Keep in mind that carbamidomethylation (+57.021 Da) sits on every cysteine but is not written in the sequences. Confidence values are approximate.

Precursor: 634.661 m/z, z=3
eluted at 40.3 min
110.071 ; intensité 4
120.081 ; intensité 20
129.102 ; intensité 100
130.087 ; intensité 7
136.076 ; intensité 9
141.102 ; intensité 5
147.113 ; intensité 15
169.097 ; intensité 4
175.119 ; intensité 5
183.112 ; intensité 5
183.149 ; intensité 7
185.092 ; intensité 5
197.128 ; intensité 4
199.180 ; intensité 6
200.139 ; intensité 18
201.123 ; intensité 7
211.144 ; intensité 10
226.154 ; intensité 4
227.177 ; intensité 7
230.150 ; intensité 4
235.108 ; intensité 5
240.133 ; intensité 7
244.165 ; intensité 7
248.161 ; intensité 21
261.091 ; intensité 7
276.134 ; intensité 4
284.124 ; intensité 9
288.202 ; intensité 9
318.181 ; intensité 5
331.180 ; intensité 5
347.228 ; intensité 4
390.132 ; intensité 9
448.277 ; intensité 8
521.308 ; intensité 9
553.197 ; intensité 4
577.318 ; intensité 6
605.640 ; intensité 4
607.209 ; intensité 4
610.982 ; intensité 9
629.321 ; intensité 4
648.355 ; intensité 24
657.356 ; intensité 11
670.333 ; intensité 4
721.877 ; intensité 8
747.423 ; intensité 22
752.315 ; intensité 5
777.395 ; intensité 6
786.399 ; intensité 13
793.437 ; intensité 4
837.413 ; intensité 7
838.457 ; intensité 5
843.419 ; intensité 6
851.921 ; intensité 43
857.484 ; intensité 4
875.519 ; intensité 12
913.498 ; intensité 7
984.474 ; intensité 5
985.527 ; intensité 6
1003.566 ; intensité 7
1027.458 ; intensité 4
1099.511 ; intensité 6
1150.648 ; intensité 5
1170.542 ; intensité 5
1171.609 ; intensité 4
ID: AKMEEYFQKVAETVTK - 99%
Elemental formula: C85H136N20O27S
Share of listed intensity explained: 69%
Neutral mass: 1900.961 Da
Order taken from the database: none
Labelled peaks: 147.113 -> y1 | 248.161 -> y2 | 347.228 -> y3 | 448.277 -> y4 | 577.318 -> y5 | 648.355 -> y6 | 747.423 -> y7 | 875.519 -> y8 | 1003.566 -> y9 | 1150.648 -> y10 | 657.356 -> y11^2 | 721.877 -> y12^2 | 786.399 -> y13^2 | 851.921 -> y14^2 | 610.982 -> y15^3 | 200.139 -> b2 | 331.180 -> b3 | 1027.458 -> b8 | 129.102 -> y1-H2O | 130.087 -> y1-NH3 | 230.150 -> y2-H2O | 777.395 -> y13-H2O^2 | 183.112 -> b2-NH3 | 201.123 -> int TV | 261.091 -> int ME | 276.134 -> int FQ | 390.132 -> int MEE | 553.197 -> int MEEY | 120.081 -> F immonium | 136.076 -> Y immonium

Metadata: Experimental condition: run type: standard. Peptides were fragmented with HCD. Material: synthetic peptides.